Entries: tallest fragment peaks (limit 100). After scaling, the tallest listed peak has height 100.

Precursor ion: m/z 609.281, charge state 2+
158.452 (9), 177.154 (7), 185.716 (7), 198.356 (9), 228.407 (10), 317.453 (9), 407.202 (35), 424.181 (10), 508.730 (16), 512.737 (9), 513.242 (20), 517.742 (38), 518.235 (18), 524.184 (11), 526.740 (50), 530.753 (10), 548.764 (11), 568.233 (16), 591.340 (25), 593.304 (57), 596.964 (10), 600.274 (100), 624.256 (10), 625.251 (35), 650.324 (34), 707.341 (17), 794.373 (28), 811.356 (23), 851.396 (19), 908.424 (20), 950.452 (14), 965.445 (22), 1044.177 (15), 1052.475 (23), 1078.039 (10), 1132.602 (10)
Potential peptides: {"SYRSVGGSGGGSF": "secure, 99%"}
Mods: none; Formula: C51H76N16O19; Backbone bonds with an ion: 9 of 12; Organism: Homo sapiens
Fragment assignments:
407.202,b3
424.181,y5
517.742,b12-H2O^2+
518.235,b12-NH3^2+
526.740,b12^2+
568.233,y7
593.304,b5
600.274,p-H2O^2+
625.251,y8
650.324,b6
707.341,b7
794.373,b8
811.356,y10
851.396,b9
908.424,b10
965.445,b11
1052.475,b12

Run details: The biological material was derived from Homo sapiens. The sample: material: peripheral blood mononuclear cells; clinical group: acute myeloid leukemia; extract: HLA-bound peptides (immunoprecipitation). No protease digestion was performed before the peptides were measured. Which fragmentation method? CID.